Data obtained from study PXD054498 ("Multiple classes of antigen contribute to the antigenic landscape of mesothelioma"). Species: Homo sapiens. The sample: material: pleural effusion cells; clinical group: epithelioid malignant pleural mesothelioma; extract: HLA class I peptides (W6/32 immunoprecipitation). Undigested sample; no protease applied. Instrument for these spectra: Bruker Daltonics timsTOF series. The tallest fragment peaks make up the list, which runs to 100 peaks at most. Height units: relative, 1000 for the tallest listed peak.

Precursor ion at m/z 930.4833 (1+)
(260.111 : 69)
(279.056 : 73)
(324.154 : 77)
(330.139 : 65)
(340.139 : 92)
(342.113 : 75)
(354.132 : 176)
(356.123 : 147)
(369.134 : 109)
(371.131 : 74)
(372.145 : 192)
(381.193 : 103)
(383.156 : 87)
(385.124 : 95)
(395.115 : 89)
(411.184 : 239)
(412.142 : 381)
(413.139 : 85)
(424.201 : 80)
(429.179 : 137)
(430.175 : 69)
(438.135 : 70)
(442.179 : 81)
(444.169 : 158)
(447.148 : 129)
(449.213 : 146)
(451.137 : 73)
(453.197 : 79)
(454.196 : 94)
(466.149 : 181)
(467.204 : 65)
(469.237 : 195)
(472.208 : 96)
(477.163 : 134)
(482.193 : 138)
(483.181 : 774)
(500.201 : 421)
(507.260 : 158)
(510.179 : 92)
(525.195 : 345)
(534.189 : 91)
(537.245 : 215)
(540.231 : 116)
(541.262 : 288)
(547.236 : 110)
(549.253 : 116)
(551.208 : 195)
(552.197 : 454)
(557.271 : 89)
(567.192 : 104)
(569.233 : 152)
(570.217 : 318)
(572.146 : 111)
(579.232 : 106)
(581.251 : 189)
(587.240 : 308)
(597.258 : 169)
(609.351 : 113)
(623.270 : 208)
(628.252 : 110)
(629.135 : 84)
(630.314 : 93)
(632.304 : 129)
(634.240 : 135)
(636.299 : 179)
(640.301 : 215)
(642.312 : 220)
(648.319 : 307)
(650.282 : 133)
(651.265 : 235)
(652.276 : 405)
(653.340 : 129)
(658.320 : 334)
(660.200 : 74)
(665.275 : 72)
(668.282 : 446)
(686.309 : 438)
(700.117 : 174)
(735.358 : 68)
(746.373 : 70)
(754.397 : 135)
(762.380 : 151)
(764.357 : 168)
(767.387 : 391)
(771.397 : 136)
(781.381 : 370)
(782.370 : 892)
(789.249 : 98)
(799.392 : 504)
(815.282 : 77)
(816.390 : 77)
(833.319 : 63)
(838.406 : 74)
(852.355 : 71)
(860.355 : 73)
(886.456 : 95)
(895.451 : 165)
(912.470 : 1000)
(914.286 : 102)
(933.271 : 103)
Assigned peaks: 372.15 -> b3, 429.18 -> b4, 500.20 -> b5, 587.24 -> b6, 686.31 -> b7, 799.39 -> b8, 412.14 -> b4-NH3, 482.19 -> b5-H2O, 483.18 -> b5-NH3, 569.23 -> b6-H2O, 570.22 -> b6-NH3, 668.28 -> b7-H2O, 781.38 -> b8-H2O, 782.37 -> b8-NH3, 472.21 -> a5, 658.32 -> a7, 771.40 -> a8, 912.47 -> precursor-H2O, 330.14 -> NGAS internal, 413.14 -> b4-NH3 13C, 430.18 -> b4 13C
Call: QENGASVIL [confident]
Mods: none
Monoisotopic mass: 929.4818 Da
Matched intensity: 40%
Cleavages seen: 6 of 8
Protein's organism: Homo sapiens
Order not shown by the fragments: Q1-N3